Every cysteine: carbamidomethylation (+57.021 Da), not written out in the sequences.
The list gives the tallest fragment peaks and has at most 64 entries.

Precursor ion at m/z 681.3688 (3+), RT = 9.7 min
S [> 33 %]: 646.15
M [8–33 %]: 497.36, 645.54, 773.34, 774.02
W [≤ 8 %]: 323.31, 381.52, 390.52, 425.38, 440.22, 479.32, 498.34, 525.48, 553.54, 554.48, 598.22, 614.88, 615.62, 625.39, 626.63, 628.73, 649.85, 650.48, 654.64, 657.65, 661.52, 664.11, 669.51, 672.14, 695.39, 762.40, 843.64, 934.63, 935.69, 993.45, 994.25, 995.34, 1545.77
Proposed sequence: AERPSHTVDISSHKPPKR 99%
Theoretical neutral mass: 2041.0817 Da
Backbone bonds with an ion: 5 of 17
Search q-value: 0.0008
Source protein: Ras-related protein Rab-20 (RAB20, Q9NX57)
Measured neutral mass: 2041.085 Da
Residues whose order the peaks leave open: A1-R3, P4-D9, I10-H13, P15-K17
Matched peaks: {"625.39": "y(5)", "525.48": "y(9)²⁺", "843.64": "y(15)²⁺", "993.45": "b(9)", "1545.77": "b(14)", "773.34": "b(14)²⁺", "934.63": "b(17)²⁺", "497.36": "y(4) or b(9)²⁺", "994.25": "b(9) M+1"}

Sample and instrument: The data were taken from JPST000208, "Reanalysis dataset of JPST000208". The biological source of the sample is Homo sapiens. Experimental condition: material: cultured cells; health: colorectal cancer; mixed cell lines: SW480 (non-metastatic) and SW620 (metastatic). Enzyme used for proteolysis: trypsin. Mass spectrometer: LTQ Orbitrap Velos. Fragment masses are of low resolution, good to about 0.5 m/z.